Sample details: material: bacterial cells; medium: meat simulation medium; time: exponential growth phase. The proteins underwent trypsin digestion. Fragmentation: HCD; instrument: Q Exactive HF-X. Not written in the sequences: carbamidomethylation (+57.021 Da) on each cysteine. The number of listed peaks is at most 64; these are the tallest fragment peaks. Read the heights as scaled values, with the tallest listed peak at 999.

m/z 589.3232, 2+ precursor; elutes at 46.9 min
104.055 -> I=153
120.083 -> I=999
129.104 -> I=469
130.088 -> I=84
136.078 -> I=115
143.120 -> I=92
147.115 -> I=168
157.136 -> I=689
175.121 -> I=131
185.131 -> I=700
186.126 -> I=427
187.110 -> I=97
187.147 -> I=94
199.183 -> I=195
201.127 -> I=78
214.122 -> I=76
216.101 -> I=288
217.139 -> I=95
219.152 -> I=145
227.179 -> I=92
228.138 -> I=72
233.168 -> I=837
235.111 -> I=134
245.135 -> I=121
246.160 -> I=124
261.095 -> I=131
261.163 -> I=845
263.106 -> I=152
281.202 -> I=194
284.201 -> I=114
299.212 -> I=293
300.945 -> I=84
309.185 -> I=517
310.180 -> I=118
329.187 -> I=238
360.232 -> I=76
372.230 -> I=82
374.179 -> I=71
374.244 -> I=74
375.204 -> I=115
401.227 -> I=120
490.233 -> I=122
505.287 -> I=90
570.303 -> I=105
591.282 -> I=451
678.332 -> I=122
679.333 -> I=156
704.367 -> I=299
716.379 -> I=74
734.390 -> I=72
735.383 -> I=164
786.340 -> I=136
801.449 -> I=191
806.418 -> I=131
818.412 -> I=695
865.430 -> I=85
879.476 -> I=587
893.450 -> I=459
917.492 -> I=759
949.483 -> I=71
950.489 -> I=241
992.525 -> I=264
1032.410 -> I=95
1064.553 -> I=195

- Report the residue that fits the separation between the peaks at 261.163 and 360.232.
  Spacing 99.069 -> valine (V), residue mass 99.068.

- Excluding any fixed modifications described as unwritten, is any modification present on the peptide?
  No modifications to list.

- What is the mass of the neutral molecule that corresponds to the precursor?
  First m/z − 1.00728, then × 2: 1176.632 Da.

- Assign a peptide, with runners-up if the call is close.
  1) IFVNLTDEAR | 99%

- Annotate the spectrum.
  - imm. F, 120.08
- y_1, 175.12
- a_2, 233.17
- y_2, 246.16
- b_2, 261.16
- internal NLT, 329.19
- b_3, 360.23
- y_3, 375.20
- y_4, 490.23
- y_5, 591.28
- y_6, 704.37
- y_7, 818.41
- y_9, 1064.55